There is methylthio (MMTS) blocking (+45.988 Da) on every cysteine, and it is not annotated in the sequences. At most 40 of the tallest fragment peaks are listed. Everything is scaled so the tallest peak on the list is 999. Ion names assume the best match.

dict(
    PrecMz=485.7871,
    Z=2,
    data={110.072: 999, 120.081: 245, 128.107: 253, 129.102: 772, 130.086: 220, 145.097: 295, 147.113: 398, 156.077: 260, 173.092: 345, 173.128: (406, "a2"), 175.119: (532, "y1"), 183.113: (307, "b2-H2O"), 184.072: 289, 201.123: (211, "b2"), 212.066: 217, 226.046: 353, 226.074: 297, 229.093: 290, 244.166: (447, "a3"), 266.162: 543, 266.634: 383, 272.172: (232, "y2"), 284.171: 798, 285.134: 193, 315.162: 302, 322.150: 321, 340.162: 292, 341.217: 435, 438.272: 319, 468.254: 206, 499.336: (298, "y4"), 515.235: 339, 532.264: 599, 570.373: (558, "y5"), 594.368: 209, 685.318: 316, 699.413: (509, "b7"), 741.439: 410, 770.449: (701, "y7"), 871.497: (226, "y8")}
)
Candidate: VTAEAVKPR
Certainty: 99%
Next best: none close
Monoisotopic mass: 969.5607 Da
Error: -1.1 ppm
Explained intensity: 29%
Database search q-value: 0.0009
Protein match: Leucine-rich repeat-containing protein 42 (LRRC42, Q9Y546)
Residues: 317-325
Measured neutral mass: 969.560 Da
Order not shown by the fragments: A3-E4, V6-K7

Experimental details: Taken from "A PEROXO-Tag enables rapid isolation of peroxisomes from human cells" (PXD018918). Sampled organism(s): Homo sapiens. The protease here was trypsin. The peptides were measured on Q Exactive HF-X.